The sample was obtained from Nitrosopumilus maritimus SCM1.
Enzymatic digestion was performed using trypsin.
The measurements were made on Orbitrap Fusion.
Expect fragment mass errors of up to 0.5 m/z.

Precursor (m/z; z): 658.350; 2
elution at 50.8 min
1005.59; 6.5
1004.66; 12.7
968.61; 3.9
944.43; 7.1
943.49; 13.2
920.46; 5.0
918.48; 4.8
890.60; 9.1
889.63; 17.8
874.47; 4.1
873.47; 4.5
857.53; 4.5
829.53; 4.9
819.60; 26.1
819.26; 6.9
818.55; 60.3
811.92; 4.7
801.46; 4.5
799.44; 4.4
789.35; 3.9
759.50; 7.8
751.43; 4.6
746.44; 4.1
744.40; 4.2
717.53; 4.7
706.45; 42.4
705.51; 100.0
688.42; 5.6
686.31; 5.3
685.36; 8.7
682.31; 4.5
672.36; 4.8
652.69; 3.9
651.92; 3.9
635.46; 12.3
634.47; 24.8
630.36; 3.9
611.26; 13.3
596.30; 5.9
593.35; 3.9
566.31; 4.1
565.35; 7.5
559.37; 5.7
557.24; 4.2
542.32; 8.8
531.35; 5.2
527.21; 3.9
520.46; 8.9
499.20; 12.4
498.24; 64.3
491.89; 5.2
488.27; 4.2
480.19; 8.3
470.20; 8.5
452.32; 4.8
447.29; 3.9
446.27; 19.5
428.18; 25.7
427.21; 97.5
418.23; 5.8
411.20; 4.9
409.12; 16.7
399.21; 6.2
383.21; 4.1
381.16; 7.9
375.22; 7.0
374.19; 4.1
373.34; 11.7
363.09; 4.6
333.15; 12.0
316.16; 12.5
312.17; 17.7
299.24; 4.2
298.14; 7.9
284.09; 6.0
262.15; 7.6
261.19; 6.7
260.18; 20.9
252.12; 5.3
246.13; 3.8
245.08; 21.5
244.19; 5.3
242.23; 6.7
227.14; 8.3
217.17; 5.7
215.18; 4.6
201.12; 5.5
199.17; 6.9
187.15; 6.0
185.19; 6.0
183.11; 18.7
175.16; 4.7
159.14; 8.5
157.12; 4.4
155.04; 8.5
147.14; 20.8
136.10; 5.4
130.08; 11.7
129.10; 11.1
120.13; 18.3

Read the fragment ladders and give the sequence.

For precursor m/z 658.350 and charge 2+: neutral mass 1314.685 Da.

We read the y series from the C-terminus, starting from water plus a proton (19.018):
y1 147.14: +128.12 = K/Q
y2 260.18: +113.04 = L/I
y3 373.34: +113.16 = L/I
y4 520.46: +147.12 = F
y5 634.47: +114.01 = N
y6 705.51: +71.04 = A
y7 818.55: +113.04 = L/I
y8 889.63: +71.08 = A
y9 1004.66: +115.03 = D
MH+ exceeds the last y ion by 311.03, corresponding to an unassigned stretch

b series, reading in from the N-terminus, initial value a proton (1.007):
b? 183.11: +182.10 = an unassigned stretch
b? 312.17: +129.06 = E
b? 427.21: +115.04 = D
b? 498.24: +71.03 = A
b? 611.26: +113.02 = L/I
b? 682.31: +71.05 = A
b? 943.49: +261.18 = a gap that fits C(+57.02) + T, or F + N, or M(+15.99) + N (order open)
Delta (MH+ - H2O - last b): 354.19 = an unassigned stretch

Sequence with mass gaps: [182.10]EDALANFLL(K/Q). Mass does not tell L from I, so L stands for either.

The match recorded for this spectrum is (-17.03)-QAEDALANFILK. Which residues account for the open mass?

Gap 182.10 -> (-17.03)-QA (182.069)
The peptide's calculated mass is 1314.682 Da.

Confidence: 99%
Peak labels: 147.14: y1, 260.18: y2, 373.34: y3, 520.46: y4, 634.47: y5, 705.51: y6, 818.55: y7, 889.63: y8, 1004.66: y9, 183.11: b2, 312.17: b3, 427.21: b4, 498.24: b5, 611.26: b6, 682.31: b7, 943.49: b9, 129.10: y1-H2O, 130.08: y1-NH3, 242.23: y2-H2O, 688.42: y6-NH3, 409.12: b4-H2O, 480.19: b5-H2O, 593.35: b6-H2O, 155.04: a2, 284.09: a3, 399.21: a4, 470.20: a5, 120.13: immonium F, 374.19: y3 M+1, 428.18: b4 M+1, 499.20: b5 M+1, 635.46: y5 M+1, 706.45: y6 M+1, 890.60: y8 M+1, 944.43: b9 M+1, 1005.59: y9 M+1